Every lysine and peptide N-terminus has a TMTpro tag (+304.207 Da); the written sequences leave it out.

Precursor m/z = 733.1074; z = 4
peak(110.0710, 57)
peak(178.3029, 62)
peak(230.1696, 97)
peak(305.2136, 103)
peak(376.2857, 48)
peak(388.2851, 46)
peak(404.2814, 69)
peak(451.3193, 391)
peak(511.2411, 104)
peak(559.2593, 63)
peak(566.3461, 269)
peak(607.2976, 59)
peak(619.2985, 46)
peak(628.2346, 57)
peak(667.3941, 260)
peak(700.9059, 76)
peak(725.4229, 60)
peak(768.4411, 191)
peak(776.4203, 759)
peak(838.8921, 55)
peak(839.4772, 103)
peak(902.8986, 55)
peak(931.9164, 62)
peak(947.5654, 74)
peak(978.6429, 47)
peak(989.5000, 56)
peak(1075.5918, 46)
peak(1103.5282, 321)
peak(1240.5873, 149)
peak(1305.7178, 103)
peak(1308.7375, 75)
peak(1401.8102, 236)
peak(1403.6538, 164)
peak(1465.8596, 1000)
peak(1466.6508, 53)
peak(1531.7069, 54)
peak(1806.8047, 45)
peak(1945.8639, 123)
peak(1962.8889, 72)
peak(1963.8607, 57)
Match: READPDDHYQSGEGTQATTDK (confident, 99%)
Calculated monoisotopic mass: 2928.3983 Da | Error: +0.8 ppm | Explained intensity: 55% | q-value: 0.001 | Protein's organism: Mus musculus | Order not shown by the fragments: R1-D4, P5-D7, S11-G12, G14-T15
Assignments: 110.07 is H immonium, 305.21 is whole tag, 451.32 is y1, 511.24 is b10 3+, 559.26 is b12 3+, 566.35 is y2, 628.23 is internal PDDHY, 667.39 is y3, 768.44 is y4, 776.42 is b4, 839.48 is y5, 902.90 is b13 2+, 1103.53 is b7, 1240.59 is b8, 1403.65 is b9, 1531.71 is b10, 1962.89 is b15

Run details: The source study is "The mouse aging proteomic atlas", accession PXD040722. The sample originates from Mus musculus. Experimental condition: strain: C57BL/6J; genotype: wild type; mixed in run: ages 6, 15, 24 and 30 months. Cleaved with trypsin. Run on Orbitrap Fusion Lumos.